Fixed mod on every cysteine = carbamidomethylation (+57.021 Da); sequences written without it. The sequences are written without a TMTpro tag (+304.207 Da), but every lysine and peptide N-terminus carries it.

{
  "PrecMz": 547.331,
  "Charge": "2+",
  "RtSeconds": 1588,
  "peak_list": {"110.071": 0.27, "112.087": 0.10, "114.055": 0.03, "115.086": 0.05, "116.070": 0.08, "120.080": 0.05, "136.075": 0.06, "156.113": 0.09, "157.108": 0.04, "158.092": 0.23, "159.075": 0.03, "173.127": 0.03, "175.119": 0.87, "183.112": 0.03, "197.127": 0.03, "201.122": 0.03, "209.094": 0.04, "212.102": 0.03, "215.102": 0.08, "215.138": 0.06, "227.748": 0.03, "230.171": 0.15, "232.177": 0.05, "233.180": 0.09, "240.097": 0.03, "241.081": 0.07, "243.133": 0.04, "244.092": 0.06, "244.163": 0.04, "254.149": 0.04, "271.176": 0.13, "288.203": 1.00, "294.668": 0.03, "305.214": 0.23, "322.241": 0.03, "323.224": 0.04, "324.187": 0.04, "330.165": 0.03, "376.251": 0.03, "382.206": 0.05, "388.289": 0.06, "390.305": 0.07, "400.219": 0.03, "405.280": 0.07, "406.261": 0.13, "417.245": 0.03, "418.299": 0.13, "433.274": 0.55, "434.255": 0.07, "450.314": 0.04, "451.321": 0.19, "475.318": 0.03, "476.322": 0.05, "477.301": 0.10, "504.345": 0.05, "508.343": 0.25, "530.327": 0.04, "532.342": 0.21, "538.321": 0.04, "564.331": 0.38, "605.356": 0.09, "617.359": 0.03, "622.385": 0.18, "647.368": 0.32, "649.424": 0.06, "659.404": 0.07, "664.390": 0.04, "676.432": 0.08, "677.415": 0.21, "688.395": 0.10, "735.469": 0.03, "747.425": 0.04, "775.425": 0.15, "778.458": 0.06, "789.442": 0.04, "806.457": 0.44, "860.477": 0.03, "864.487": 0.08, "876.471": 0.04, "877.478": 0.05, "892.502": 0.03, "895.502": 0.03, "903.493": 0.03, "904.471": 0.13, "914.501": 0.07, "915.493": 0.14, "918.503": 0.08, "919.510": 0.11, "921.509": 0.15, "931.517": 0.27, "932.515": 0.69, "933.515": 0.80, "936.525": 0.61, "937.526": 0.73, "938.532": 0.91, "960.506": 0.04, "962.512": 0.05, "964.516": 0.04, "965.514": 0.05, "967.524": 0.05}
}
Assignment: TASIELR
Match confidence: leaning
Lower-ranked matches: TASLEIR [doubtful]
Fragment matches (first sequence):
ion	m/z
imm R-NH3	112.09
y1-H2O	157.11
y1-NH3	158.09
y1	175.12
y2-NH3	271.18
y2	288.20
tag ion	305.21
SIE internal	330.17
y3-NH3	400.22
b1	406.26
y3	417.25
b2	477.30
y4	530.33
prec-H2O++	538.32
b3	564.33
y5	617.36
b4-H2O	659.40
b4	677.42
y6	688.40
a5	778.46
b5	806.46

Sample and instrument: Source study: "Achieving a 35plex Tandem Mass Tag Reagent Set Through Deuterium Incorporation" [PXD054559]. Sample organism: Homo sapiens. The sample: material: cells. Enzymatic digestion was performed using trypsin. The fragmentation method was HCD.